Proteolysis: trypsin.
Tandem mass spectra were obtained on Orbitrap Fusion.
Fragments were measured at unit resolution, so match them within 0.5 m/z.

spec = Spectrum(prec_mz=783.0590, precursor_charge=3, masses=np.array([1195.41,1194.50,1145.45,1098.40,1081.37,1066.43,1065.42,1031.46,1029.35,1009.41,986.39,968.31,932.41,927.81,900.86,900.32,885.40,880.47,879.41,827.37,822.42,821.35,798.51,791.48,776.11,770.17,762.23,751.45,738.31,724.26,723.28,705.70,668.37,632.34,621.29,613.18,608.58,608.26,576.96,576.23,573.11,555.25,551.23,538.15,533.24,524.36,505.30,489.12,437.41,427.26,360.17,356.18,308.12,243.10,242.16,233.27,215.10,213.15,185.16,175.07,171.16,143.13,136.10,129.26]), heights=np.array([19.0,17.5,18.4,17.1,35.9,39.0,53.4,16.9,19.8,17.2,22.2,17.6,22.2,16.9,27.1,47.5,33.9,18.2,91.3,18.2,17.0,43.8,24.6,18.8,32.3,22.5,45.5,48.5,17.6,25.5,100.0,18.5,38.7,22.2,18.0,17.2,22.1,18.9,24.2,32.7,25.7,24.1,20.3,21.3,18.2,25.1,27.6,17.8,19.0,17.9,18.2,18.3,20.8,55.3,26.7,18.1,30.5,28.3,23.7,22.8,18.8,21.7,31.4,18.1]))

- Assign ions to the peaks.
  y1 +R at 175.07, y4 +NSE at 505.30, y5 +A at 576.23, y6 +F at 723.28, y7 +V at 822.42, y8 +G at 879.41, y10 +GE at 1065.42, y10²⁺ at 533.24, y11 +E at 1194.50, y17²⁺ at 932.41, b2 +IE at 243.10, b3 +I at 356.18, b7 at 791.48, y10-H2O²⁺ at 524.36, a2 at 215.10, y6 iso1 at 724.26, y8 iso1 at 880.47, y10 iso1 at 1066.43

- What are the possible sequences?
  IEIKPPISQM(ox)EGEGVFANSER [near certain, 99%]

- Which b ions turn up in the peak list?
  b2, b3 and b7.

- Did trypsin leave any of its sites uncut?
  The peptide contains none.

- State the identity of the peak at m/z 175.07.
  Identity of m/z 175.07: y1 - the last residue (R), charge 1+.